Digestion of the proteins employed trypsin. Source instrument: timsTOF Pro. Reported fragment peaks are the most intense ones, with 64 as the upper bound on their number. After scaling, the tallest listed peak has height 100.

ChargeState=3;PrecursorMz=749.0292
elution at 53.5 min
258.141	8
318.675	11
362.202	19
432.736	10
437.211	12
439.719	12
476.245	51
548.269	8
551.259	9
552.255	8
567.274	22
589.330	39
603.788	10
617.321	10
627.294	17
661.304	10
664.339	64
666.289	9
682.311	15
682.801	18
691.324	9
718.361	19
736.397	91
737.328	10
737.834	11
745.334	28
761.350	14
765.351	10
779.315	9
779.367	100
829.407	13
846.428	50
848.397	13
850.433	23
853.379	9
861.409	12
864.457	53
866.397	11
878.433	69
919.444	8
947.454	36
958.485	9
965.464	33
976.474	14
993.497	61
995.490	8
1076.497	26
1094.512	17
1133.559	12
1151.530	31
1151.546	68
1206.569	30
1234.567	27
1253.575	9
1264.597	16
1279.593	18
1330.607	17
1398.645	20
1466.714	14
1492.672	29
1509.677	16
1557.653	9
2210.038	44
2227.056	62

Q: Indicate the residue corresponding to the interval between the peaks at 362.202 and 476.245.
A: The distance between the peaks is 114.043, which fits the residue mass of asparagine (N), 114.043.

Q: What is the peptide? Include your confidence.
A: LGEHNIDVSEGTEQFINSQK
Reliability: secure
Other contenders: none

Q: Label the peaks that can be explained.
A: 362.202: y3; 476.245: y4; 589.330: y5; 736.397: y6; 864.457: y7; 432.736: y7(2+); 993.497: y8; 1466.714: y13; 437.211: b4; 551.259: b5; 664.339: b6; 779.367: b7; 878.433: b8; 439.719: b8(2+); 965.464: b9; 1094.512: b10; 1151.530: b11; 1509.677: b14; 258.141: y2-17; 976.474: y8-17; 1133.559: y10-18; 761.350: b7-18; 861.409: b8-17; 947.454: b9-18; 1076.497: b10-18; 1234.567: b12-18; 682.311: b13-18(2+); 682.801: b13-17(2+); 850.433: a8

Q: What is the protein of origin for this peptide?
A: trypsin (LOC113116705, A0A6P6R6U8, Carassius auratus), residues 73 to 92.

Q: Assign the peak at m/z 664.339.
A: It is b6 at m/z 664.339: the first 6 residues (LGEHNI), charge 1+.